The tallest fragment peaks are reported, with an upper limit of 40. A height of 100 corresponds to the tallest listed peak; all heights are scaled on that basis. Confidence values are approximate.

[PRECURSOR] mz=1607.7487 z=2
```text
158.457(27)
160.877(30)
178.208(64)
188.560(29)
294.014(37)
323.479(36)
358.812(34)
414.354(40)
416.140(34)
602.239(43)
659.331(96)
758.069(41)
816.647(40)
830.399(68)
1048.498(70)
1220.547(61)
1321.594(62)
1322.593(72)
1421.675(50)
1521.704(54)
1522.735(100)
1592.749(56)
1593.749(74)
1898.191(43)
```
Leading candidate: DANDVSM(+15.99)YLLAEANVATVTGDAFGNPNC(+57.02)IR
Assignment confidence: strong
Backbone bonds with an ion: 9 of 29 | From protein: Aminotransferase (Fjoh_1747, A5FJ40) | Residues: 344-373 | Organism: Flavobacterium johnsoniae | Measured neutral mass: 3213.483 Da | Order not fixed by the main ion series: D1-D4, V5-S6, M7-V15, T17-V18, G20-D21, A22-F23, G24-N25, P26-R30
Annotated peaks:
416.140	b4
602.239	b6
659.331	y5
830.399	y7
1048.498	y9
1220.547	y11
1321.594	y12
1322.593	y12+i
1521.704	y14
1592.749	y15
1593.749	y15+i

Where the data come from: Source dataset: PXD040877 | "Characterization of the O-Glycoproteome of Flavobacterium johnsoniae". The analysed material came from Flavobacterium johnsoniae UW101. Sample conditions: strain: UW101; extract: SDS-PAGE gel bands, trypsin digest. Cleaved with trypsin. The mass spectrometer was Orbitrap Fusion Lumos.